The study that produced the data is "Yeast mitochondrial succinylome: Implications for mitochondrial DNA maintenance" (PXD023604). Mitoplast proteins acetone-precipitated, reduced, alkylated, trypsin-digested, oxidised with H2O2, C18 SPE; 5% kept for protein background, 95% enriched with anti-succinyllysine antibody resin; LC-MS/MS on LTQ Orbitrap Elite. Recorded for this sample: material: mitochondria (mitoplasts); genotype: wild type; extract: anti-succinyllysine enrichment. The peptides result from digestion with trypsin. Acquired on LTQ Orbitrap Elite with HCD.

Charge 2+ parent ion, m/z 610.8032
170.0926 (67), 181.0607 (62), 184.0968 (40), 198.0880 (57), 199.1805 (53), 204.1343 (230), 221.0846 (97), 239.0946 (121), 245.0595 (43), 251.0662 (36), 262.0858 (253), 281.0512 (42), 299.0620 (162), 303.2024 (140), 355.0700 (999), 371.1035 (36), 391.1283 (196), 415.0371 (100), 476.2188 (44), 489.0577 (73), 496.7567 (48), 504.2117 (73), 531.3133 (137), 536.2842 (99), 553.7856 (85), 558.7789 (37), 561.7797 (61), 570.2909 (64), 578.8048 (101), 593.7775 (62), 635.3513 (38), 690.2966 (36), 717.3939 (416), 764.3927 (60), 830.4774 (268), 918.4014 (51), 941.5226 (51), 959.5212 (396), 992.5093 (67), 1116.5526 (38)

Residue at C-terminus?
K = lysine.

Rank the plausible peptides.
NM(+15.99)EIWK(+100.02)VGK
Confidence in the match: 99%

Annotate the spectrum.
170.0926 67 ?
181.0607 62 ?
184.0968 40 ?
198.0880 57 b2-CH4SO
199.1805 53 ?
204.1343 230 y2
221.0846 97 ?
239.0946 121 ?
245.0595 43 b2-NH3
251.0662 36 ?
262.0858 253 b2
281.0512 42 ?
299.0620 162 ?
303.2024 140 y3
355.0700 999 ?
371.1035 36 ?
391.1283 196 b3
415.0371 100 ?
476.2188 44 a4
489.0577 73 ?
496.7567 48 ?
504.2117 73 b4
531.3133 137 y4
536.2842 99 ?
553.7856 85 y8²⁺
558.7789 37 ?
561.7797 61 ?
570.2909 64 ?
578.8048 101 precursor-CH4SO²⁺
593.7775 62 ?
635.3513 38 ?
690.2966 36 b5
717.3939 416 y5
764.3927 60 ?
830.4774 268 y6
918.4014 51 b6
941.5226 51 ?
959.5212 396 y7
992.5093 67 ?
1116.5526 38 ?